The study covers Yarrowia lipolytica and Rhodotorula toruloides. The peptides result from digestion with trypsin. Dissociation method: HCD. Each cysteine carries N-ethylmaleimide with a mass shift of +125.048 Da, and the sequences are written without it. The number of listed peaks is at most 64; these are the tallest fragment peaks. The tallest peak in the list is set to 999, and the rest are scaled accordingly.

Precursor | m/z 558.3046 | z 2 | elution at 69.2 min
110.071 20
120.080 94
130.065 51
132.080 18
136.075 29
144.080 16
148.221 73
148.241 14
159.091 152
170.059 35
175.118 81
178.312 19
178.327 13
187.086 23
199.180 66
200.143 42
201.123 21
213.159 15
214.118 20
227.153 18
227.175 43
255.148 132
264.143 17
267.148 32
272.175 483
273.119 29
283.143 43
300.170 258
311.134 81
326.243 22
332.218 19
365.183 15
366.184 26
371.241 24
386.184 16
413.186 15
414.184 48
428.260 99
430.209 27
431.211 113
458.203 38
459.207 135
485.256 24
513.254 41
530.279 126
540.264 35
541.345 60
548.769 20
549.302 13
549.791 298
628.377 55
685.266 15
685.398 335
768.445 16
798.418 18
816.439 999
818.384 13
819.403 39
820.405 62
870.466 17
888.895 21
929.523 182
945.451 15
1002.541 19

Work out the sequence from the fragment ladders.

The 2+ precursor ion, m/z 558.3046, has neutral mass 1114.595 Da.

Beginning at water plus a proton (19.018), read the y ions from the C-terminus:
y1 175.118: +156.100 = R
y3 371.241: +196.123 = perhaps P + V (order unknown)
y4 428.260: +57.019 = G
y5 541.345: +113.085 = L/I
y6 628.377: +87.032 = S
y7 685.398: +57.021 = G
y8 816.439: +131.041 = M
y9 929.523: +113.084 = L/I
Beyond the last y ion, up to the whole peptide (MH+): 186.08 = W

b ladder from the N-terminus, baseline proton = 1.007:
b2 300.170: +299.163 = perhaps L/I + W (order unknown)
b3 431.211: +131.041 = M

So far the sequence reads WLMGSLG[gap 196.123]R, with masses in place of the unread parts. L is written for L/I.

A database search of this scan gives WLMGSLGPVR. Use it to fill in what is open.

- PV: calculated 196.121, observed 196.123
The whole peptide comes to 1114.596 Da, against 1114.595 measured.

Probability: 99%
Ion assignments: 816.439 is y8; 272.175 is a2; 685.398 is y7; 549.791 is parent-NH3++; 300.170 is b2; 929.523 is y9; 159.091 is immonium W; 431.211 is b3; 428.260 is y4; 175.118 is y1; 541.345 is y5; 628.377 is y6; 371.241 is y3; 201.123 is internal SL; 549.302 is parent-H2O++